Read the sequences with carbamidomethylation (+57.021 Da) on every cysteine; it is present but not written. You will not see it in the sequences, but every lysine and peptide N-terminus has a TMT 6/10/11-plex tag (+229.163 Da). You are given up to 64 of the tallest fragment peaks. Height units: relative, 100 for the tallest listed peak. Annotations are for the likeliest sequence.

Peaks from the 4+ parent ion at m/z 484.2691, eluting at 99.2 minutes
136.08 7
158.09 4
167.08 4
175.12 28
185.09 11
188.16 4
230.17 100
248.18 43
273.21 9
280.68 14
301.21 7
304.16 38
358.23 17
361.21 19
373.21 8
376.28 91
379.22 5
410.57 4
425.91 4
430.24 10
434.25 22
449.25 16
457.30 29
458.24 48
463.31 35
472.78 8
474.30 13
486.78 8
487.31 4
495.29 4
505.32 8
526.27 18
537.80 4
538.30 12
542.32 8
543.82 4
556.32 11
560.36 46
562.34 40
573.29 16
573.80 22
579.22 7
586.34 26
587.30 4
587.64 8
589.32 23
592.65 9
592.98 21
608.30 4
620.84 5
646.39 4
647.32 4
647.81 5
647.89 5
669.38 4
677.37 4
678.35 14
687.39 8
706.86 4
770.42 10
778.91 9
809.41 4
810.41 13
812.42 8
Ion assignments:
376.28	y1
505.32	y2
562.34	y3
677.37	y4
538.30	y7²⁺
449.25	y9³⁺
361.21	b1
474.30	b2
589.32	b3
373.21	b4²⁺
430.24	b5²⁺
486.78	b6²⁺
458.24	b9³⁺
487.31	y2-H2O
778.91	y11-NH3²⁺
556.32	b7-NH3²⁺
620.84	b8-NH3²⁺
678.35	b9-NH3²⁺
706.86	b10-NH3²⁺
230.17	intact tag
Proposed peptide: MIDRNLREDGEK 0.99
Mods: only the fixed ones
Molecular formula: C75[13C]8H142N22[15N]2O26S
Precursor error: +0.8 ppm
Backbone bonds with an ion: 10 of 11
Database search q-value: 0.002
Neutral mass: 1933.047 Da
Order taken from the database: R7-E8
Likely interfering peptide: AGVETTTPSK (3+, m/z 483.62): b2 358.23, b3 457.30, y2 463.31, y3 560.36, b4 586.34, b5 687.39

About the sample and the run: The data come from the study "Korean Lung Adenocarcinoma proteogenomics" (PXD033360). Source organism: Homo sapiens. Proteogenomic study of lung adenocarcinoma in never-smokers lacking EGFR and ALK alterations, integrating genome, transcriptome and TMT-based proteome and phosphoproteome of tumors and adjacent normal tissue. Tumors were classified into proliferation, immune, angiogenesis and metabolism subgroups with distinct outcomes. Each run is one high-pH fraction of a TMT 10-plex set mixing several patients' samples. The sample: material: lung tissue; clinical group: never-smoker lung adenocarcinoma without EGFR or ALK alteration; extract: tryptic peptides, high-pH reversed-phase fraction, global proteome; fraction: 11. Cleaved with trypsin. Acquisition details: instrument Q Exactive, fragmentation HCD.